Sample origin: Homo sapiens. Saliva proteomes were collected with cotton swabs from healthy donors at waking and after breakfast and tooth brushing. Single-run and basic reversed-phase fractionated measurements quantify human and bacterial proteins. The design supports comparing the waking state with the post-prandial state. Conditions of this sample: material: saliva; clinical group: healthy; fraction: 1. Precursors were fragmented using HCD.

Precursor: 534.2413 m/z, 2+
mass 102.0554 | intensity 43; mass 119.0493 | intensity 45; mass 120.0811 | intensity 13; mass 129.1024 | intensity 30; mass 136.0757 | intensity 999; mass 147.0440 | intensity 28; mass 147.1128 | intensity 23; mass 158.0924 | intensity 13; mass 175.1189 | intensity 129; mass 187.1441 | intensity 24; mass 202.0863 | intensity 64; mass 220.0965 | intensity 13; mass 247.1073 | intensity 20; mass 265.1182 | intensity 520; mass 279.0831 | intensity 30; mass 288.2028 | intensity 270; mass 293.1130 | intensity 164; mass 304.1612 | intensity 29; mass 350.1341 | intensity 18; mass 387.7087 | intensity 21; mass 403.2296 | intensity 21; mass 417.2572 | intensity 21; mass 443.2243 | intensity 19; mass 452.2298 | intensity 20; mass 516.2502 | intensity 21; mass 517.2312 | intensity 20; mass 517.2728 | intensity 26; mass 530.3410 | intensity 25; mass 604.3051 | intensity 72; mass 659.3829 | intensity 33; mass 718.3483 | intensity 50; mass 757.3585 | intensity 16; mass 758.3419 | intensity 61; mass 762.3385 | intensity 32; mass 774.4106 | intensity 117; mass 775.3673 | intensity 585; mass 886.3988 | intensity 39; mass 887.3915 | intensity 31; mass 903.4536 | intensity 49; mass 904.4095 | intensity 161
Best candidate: YEGNSNDIR
Posterior probability: 0.99
Formula: C43H66N14O18
Precursor error: +0.1 ppm
Explained intensity: 82%
Measured neutral mass: 1066.468 Da
Order not fixed by the main ion series: none
Assigned peaks:
102.0554	imm(E)
136.0757	imm(Y)
158.0924	y1-NH3
175.1189	y1
265.1182	a2
288.2028	y2
293.1130	b2
350.1341	b3
403.2296	y3
517.2728	y4
604.3051	y5
718.3483	y6
757.3585	y7-H2O
758.3419	y7-NH3
775.3673	y7
886.3988	y8-H2O
887.3915	y8-NH3
904.4095	y8